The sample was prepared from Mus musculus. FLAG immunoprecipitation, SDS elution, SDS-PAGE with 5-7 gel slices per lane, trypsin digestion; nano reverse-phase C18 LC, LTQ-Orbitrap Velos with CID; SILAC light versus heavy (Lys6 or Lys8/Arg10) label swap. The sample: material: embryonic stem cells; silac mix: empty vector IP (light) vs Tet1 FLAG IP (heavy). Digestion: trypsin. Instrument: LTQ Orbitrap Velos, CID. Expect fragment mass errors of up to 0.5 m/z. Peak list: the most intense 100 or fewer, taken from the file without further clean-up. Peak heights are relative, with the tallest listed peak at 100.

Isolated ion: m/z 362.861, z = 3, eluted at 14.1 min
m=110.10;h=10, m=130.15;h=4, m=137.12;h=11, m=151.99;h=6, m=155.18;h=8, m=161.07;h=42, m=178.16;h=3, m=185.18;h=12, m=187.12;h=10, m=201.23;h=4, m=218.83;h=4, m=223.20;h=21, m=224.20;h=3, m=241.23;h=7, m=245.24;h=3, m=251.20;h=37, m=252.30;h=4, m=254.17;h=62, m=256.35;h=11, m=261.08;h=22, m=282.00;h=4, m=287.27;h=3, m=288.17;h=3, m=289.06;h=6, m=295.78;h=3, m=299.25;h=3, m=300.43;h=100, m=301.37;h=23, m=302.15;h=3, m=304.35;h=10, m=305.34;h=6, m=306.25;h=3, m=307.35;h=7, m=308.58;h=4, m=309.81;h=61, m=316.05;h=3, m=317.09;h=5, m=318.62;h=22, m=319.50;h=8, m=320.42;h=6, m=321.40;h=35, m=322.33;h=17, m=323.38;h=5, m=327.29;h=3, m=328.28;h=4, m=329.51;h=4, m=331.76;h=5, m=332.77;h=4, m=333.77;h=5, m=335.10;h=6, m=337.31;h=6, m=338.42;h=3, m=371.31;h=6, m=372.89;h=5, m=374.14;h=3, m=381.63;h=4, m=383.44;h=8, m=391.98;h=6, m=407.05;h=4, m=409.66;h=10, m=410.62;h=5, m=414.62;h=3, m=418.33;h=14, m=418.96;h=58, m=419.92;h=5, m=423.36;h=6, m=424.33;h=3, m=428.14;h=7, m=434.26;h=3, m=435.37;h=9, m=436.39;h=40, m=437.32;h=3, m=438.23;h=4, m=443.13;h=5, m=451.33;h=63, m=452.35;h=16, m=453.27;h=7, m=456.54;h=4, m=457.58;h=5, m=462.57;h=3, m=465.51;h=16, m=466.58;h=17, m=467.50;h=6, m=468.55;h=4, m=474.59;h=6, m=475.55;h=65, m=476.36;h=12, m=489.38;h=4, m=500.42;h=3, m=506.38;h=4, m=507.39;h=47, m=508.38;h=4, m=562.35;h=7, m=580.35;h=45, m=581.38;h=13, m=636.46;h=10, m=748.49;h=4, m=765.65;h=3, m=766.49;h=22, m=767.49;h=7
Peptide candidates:
#1 HIAEEADR[Label:13C(6)15N(4)]K[Label:13C(6)15N(2)] (very high, 99%)
Backbone bonds with an ion: 7 of 8; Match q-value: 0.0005; Precursor neutral mass: 1085.561 Da; Stretches of unproven order: A3-E4
Annotation: 110.10: immonium H | 137.12: y1-H2O+ | 155.18: y1+ | 223.20: a2+ | 251.20: b2+ | 254.17: y4++ | 304.35: y2-NH3+ or b3-H2O+ | 318.62: y5++ | 321.40: y2+ | 418.33: y3-H2O+ | 418.96: y7++ | 436.39: y3+ | 437.32: y3+ isotope | 451.33: b4+ | 452.35: b4+ isotope | 466.58: y8-H2O++ or b8++ | 475.55: y8++ | 507.39: y4+ | 508.38: y4+ isotope | 580.35: b5+ | 581.38: b5+ isotope | 636.46: y5+ | 766.49: b7+ | 767.49: b7+ isotope